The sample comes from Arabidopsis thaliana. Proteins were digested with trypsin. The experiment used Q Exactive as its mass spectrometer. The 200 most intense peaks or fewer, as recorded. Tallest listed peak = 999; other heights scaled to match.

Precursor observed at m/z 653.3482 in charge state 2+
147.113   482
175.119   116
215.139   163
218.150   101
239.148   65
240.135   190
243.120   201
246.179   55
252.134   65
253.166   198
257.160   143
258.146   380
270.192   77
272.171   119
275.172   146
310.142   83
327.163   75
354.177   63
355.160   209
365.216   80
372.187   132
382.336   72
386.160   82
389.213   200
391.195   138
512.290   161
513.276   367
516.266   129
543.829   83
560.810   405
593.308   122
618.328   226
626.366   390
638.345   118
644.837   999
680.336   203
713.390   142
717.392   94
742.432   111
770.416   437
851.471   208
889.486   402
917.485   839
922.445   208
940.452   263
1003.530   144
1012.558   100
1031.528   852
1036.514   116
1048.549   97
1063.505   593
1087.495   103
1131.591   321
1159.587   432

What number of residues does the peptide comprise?
A total of 11 residues.

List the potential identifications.
  LRNEISGFNQK | high

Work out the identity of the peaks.
147.11: y1; 253.17: b2-NH3; 257.16: y2-H2O; 258.15: y2-NH3; 270.19: b2; 275.17: y2; 372.19: y3-NH3; 389.21: y3; 513.28: b4; 516.27: b9++; 593.31: y5; 626.37: b5; 644.84: prec-NH3++; 680.34: y6; 713.39: b6; 770.42: b7; 889.49: a8; 917.49: b8; 922.45: y8; 1003.53: a9; 1031.53: b9; 1036.51: y9; 1131.59: a10; 1159.59: b10

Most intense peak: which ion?
The signal at m/z 644.837 is annotated prec-NH3++: the whole peptide after loss of ammonia.